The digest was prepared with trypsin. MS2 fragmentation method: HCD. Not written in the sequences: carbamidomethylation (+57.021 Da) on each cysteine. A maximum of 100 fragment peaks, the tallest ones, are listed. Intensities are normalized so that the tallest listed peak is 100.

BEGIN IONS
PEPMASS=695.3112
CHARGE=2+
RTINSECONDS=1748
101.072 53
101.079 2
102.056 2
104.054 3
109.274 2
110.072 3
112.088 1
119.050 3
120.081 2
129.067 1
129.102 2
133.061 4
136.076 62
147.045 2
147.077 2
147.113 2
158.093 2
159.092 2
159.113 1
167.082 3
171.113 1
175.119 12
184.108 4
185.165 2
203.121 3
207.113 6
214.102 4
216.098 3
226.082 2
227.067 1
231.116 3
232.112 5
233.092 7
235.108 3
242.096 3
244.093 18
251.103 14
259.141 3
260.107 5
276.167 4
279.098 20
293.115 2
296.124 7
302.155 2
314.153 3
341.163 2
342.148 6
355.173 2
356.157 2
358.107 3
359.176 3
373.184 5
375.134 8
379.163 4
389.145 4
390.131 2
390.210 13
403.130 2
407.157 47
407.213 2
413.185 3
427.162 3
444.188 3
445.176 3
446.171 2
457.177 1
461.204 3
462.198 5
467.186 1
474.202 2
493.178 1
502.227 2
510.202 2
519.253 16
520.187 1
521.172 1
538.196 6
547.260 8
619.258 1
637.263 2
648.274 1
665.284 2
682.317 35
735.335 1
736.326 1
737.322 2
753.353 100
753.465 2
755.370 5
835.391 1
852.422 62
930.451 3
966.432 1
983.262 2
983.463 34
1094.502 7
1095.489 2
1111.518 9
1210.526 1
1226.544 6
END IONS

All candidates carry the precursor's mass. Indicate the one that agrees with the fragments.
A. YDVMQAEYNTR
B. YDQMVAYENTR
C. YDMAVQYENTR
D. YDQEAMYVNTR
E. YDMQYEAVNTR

B, which is YDQMVAYENTR.

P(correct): 99%
Annotated peaks: [(175.12, "y1"), (276.17, "y2"), (390.21, "y3"), (519.25, "y4"), (682.32, "y5"), (753.35, "y6"), (852.42, "y7"), (983.46, "y8"), (1111.52, "y9"), (1226.54, "y10"), (279.10, "b2"), (407.16, "b3"), (538.20, "b4"), (637.26, "b5"), (158.09, "y1-17"), (259.14, "y2-17"), (373.18, "y3-17"), (502.23, "y4-17"), (665.28, "y5-17"), (736.33, "y6-17"), (835.39, "y7-17"), (966.43, "y8-17"), (1094.50, "y9-17"), (547.26, "y9-18^2"), (389.15, "b3-18"), (390.13, "b3-17"), (520.19, "b4-18"), (521.17, "b4-17"), (619.26, "b5-18"), (251.10, "a2"), (379.16, "a3"), (510.20, "a4"), (171.11, "VA internal"), (203.12, "MV-28 internal"), (207.11, "AY-28 internal"), (216.10, "NT internal"), (231.12, "MV internal"), (232.11, "QM-28 internal"), (235.11, "AY internal"), (244.09, "DQ internal"), (260.11, "QM internal"), (293.12, "YE internal"), (302.16, "MVA internal"), (359.18, "QMV internal"), (375.13, "DQM internal"), (474.20, "DQMV internal"), (101.07, "Imm-Q"), (102.06, "Imm-E"), (104.05, "Imm-M"), (112.09, "Imm-R-17"), (136.08, "Imm-Y")]